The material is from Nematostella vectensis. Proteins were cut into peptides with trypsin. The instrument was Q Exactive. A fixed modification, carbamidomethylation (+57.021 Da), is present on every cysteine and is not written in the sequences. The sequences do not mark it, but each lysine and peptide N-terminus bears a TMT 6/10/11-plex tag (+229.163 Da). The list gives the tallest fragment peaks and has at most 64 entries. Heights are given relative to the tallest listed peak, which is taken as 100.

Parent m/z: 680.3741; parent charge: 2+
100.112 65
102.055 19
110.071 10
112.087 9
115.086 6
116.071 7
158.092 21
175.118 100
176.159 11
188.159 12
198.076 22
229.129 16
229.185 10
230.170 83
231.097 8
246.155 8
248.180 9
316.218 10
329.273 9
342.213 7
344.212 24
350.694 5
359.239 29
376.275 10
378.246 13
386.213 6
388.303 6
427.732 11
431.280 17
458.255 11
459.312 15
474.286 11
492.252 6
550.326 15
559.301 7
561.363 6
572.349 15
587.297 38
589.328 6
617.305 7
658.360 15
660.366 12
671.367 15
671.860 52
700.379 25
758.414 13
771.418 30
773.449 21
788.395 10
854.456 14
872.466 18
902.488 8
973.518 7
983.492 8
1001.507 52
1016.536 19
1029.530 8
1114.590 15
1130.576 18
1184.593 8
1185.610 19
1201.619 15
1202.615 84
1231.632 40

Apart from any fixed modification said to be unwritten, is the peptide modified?
None to report.

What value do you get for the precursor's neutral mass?
1358.734 Da, obtained as 2 × (m/z − 1.00728).

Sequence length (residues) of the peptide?
10 amino acid residues.

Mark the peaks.
y_1 175.118; y_2 246.155; y_3 359.239; y_5 589.328; y_6 660.366; y_7 773.449; y_8 902.488; y_9 1016.536; b_1 344.212; b_2 458.255; b_3 587.297; b_4 700.379; b_5 771.418; b_6 872.466; b_7 1001.507; b_8 1114.590; y_1-NH3 158.092; y_2-NH3 229.129; y_3-NH3 342.213; b_6-H2O 854.456; b_7-H2O 983.492; a_1 316.218; a_3 559.301; a_7 973.518; parent-H2O²⁺ 671.367; parent-NH3²⁺ 671.860; int(TE) 231.097; imm. E 102.055; imm. R-NH3 112.087; cleaved tag 230.170

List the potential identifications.
  NNELATEIAR 99%

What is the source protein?
glutamate carboxypeptidase II (NEMVEDRAFT_v1g242650, A7S3S4), residues 91 to 100.

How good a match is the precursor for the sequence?
Expected m/z 680.3751; deviation -1.5 ppm.